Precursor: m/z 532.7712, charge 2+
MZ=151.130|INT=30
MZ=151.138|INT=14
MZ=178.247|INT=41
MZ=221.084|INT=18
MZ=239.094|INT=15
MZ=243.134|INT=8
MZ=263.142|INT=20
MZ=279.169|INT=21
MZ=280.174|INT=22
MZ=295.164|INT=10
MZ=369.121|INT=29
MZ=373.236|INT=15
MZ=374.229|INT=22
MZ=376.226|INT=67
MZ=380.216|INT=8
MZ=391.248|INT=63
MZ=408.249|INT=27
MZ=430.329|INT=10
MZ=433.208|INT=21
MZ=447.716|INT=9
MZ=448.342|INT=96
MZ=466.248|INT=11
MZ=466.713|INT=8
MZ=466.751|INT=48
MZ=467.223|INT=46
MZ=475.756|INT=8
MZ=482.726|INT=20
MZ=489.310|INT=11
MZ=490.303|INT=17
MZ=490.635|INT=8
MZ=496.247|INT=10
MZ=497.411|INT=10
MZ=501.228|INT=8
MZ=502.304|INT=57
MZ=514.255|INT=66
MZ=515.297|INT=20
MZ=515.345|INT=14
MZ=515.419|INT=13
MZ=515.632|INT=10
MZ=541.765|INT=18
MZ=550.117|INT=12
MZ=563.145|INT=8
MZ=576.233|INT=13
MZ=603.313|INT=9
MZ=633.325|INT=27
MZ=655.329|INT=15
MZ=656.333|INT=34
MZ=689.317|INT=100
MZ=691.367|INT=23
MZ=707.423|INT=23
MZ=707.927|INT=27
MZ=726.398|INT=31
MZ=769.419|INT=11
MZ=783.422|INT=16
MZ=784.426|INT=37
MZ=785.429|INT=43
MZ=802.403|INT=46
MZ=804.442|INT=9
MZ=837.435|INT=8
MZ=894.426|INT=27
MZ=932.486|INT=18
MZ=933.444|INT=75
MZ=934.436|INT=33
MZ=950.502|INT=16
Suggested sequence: ALM[+15.9949]DEILML - likely, 75% / something unlisted - unlikely, 25%
Ion assignments:
  263.142 y2
  376.226 y3
  489.310 y4
  576.233 b5
  689.317 b6
  802.403 b7
  933.444 b8

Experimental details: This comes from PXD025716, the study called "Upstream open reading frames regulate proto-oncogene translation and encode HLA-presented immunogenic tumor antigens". The sample under study is from Homo sapiens. Sample details: material: CD34-enriched hematopoietic progenitor cells from mobilized blood; clinical group: benign (no hematological malignancy); extract: HLA class I peptides (W6/32 immunoaffinity); method: nano-LC-MS/MS, Orbitrap Fusion Lumos, CID, positive. Note that the peptides were measured with no protease digestion. The fragmentation method was CID.